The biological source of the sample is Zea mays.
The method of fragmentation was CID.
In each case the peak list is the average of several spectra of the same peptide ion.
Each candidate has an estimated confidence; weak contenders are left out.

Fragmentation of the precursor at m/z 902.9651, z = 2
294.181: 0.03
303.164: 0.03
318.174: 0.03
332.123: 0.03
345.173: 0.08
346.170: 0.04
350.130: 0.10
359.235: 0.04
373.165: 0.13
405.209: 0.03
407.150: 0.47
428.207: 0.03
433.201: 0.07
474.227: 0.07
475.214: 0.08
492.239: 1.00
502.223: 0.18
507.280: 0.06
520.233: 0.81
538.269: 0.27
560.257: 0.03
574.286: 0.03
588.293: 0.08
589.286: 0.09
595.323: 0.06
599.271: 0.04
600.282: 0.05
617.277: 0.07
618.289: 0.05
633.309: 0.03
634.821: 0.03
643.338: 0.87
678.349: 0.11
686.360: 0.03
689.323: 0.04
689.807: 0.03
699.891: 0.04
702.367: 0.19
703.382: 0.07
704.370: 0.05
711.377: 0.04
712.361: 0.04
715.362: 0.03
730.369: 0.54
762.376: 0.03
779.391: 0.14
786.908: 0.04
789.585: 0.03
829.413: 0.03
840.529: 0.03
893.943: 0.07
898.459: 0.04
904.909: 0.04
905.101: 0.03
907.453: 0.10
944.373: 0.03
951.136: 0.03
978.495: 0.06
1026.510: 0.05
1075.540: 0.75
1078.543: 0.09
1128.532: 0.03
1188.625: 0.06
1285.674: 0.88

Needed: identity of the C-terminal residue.
The residue is arginine (R).

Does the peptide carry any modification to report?
No, none.

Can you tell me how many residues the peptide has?
It has 17 residues.

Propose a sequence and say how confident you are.
FSDGIPLPAQTGFDAIR, 99%

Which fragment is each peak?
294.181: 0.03 [?]
303.164: 0.03 [?]
318.174: 0.03 [?]
332.123: 0.03 [b3-H2O+]
345.173: 0.08 [?]
346.170: 0.04 [?]
350.130: 0.10 [b3+]
359.235: 0.04 [y3+]
373.165: 0.13 [int. SDGI]
405.209: 0.03 [?]
407.150: 0.47 [b4+]
428.207: 0.03 [?]
433.201: 0.07 [?]
474.227: 0.07 [?]
475.214: 0.08 [?]
492.239: 1.00 [a5+]
502.223: 0.18 [b5-H2O+]
507.280: 0.06 [int. PLPAQ]
520.233: 0.81 [b5+]
538.269: 0.27 [y10++]
560.257: 0.03 [?]
574.286: 0.03 [?]
588.293: 0.08 [?]
589.286: 0.09 [a6+]
595.323: 0.06 [?]
599.271: 0.04 [b6-H2O+]
600.282: 0.05 [?]
617.277: 0.07 [b6+]
618.289: 0.05 [b6+ isotope]
633.309: 0.03 [?]
634.821: 0.03 [y12-NH3++]
643.338: 0.87 [y12++]
678.349: 0.11 [y6+]
686.360: 0.03 [?]
689.323: 0.04 [?]
689.807: 0.03 [?]
699.891: 0.04 [y13++]
702.367: 0.19 [a7+]
703.382: 0.07 [?]
704.370: 0.05 [?]
711.377: 0.04 [?]
712.361: 0.04 [b7-H2O+]
715.362: 0.03 [?]
730.369: 0.54 [b7+]
762.376: 0.03 [y7-NH3+]
779.391: 0.14 [y7+]
786.908: 0.04 [?]
789.585: 0.03 [?]
829.413: 0.03 [y16++]
840.529: 0.03 [?]
893.943: 0.07 [prec-H2O++]
898.459: 0.04 [b9+]
904.909: 0.04 [?]
905.101: 0.03 [?]
907.453: 0.10 [y8+]
944.373: 0.03 [?]
951.136: 0.03 [?]
978.495: 0.06 [y9+]
1026.510: 0.05 [b10+]
1075.540: 0.75 [y10+]
1078.543: 0.09 [?]
1128.532: 0.03 [?]
1188.625: 0.06 [y11+]
1285.674: 0.88 [y12+]

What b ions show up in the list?
b3, b4, b5, b6, b7, b9 and b10.

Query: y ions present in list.
y3, y6, y7, y8, y9, y10, y11, y12, y13 and y16.

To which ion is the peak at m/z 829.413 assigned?
At m/z 829.413 the ion is y16++, which denotes the last 16 residues (SDGIPLPAQTGFDAIR), charge 2+.